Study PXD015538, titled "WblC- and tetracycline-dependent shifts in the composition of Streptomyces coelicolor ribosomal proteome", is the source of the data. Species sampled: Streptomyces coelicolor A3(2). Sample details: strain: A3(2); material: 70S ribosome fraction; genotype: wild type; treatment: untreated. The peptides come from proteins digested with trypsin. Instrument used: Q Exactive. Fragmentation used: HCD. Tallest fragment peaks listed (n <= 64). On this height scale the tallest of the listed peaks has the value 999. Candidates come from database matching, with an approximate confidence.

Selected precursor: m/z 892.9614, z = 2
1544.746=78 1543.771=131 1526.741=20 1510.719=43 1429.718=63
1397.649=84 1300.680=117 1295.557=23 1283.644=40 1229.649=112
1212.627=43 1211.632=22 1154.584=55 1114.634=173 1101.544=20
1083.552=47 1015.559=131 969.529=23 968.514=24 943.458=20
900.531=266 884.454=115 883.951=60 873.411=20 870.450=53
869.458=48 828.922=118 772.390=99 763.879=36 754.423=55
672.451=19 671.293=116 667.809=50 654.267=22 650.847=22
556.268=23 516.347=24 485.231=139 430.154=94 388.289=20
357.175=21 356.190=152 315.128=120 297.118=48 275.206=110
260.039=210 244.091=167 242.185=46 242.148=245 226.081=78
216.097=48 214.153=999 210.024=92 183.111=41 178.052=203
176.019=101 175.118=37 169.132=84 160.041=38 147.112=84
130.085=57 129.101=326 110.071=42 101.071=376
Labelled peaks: 101.071 (a1) | 129.101 (y1-H2O) | 130.085 (y1-NH3) | 147.112 (y1) | 214.153 (a2) | 216.097 (internal NE-CO) | 226.081 (internal NE-H2O) | 242.148 (b2) | 242.185 (internal LK) | 244.091 (internal NE) | 275.206 (y2) | 297.118 (internal NEA-H2O) | 315.128 (internal NEA) | 356.190 (b3) | 357.175 (internal LNE) | 388.289 (y3) | 430.154 (internal NEAD) | 485.231 (b4) | 516.347 (y5) | 556.268 (b5) | 650.847 (y12 2+) | 654.267 (b6-NH3) | 671.293 (b6) | 672.451 (y6) | 763.879 (y14-NH3 2+) | 772.390 (y14 2+) | 828.922 (y15 2+) | 883.951 (precursor-H2O 2+) | 884.454 (precursor-NH3 2+) | 900.531 (y8) | 1015.559 (y9) | 1114.634 (y10) | 1211.632 (y11-H2O) | 1212.627 (y11-NH3) | 1229.649 (y11) | 1300.680 (y12) | 1429.718 (y13) | 1510.719 (b14) | 1526.741 (y14-NH3) | 1543.771 (y14)
Peptide: [+57.0215]-ALNEADVDNNRGALKK
Probability: 80%